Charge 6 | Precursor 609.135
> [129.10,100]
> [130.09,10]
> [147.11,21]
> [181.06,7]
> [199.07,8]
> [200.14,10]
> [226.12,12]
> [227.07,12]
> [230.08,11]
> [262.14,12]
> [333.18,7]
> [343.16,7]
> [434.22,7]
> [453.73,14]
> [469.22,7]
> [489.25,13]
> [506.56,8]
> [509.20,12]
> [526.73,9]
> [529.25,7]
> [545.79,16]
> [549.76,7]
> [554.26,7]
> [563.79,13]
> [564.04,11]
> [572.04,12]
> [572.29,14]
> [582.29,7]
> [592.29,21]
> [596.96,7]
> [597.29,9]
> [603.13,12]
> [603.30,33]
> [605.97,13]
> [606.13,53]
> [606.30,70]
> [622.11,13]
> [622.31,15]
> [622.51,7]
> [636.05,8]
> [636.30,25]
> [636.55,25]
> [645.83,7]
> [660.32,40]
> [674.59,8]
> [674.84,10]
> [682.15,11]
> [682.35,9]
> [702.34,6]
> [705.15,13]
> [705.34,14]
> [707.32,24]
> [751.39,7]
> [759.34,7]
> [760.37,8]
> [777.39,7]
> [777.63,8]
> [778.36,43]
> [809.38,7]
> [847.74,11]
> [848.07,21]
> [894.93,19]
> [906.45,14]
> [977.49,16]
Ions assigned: y1-H2O 129.10, y1-NH3 130.09, y1 147.11, internal AK 200.14, b2-H2O 227.07, internal ND 230.08, y2 262.14, y3 333.18, internal NDI 343.16, y4 434.22, y9^2 453.73, b9-H2O^2 469.22, y10^2 489.25, b10-H2O^2 526.73, y11^2 545.79, y6 592.29, y18^3 596.96, y18^3 isotope 597.29, y12^2 603.30, parent-H2O^6 605.97, parent-NH3^6 606.13, parent-NH3^6 isotope 606.30, y13^2 660.32, y7 707.32, y22^3 751.39, b15-NH3^2 759.34, b23^3 777.39, y8 778.36, b8-NH3 809.38, y18^2 894.93, y9 906.45, y10 977.49
Putative peptide: EDGNKPGKEDGNGVHVVKPGDTVNDIAKAN[+0.9840]GTTADK with an M+1 precursor (prob. 50%) or EDGNKPGKEDGN[+0.9840]GVHVVKPGDTVNDIAKAN[+0.9840]GTTADK (prob. 25%) or EDGN[+0.9840]KPGKEDGNGVHVVKPGDTVNDIAKAN[+0.9840]GTTADK (prob. 15%)
From protein: Immunoglobulin G-binding protein A (spa, P38507); Position in protein: 401-436; Species: Staphylococcus aureus; Measured neutral mass: 3648.766 Da (M+1 peak)

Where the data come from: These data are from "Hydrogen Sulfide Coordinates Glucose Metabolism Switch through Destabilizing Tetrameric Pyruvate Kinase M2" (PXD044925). The analysed material came from Homo sapiens. NaHS (100 nM, 30 min) then MMTS; anti-PKM2 immunoprecipitation; on-bead IAM alkylation, Lys-C/trypsin digestion, C18 desalting; nanoLC C18 BEH, Orbitrap Elite DDA top15 HCD with targeted inclusion list. The sample: strain: MDA-MB-231; material: cell lysate; treatment: sodium hydrosulfide (NaHS); dose: 100 nM for 30 min; extract: anti-PKM2 immunoprecipitation. The protease used was trypsin. MS/MS fragmentation: HCD.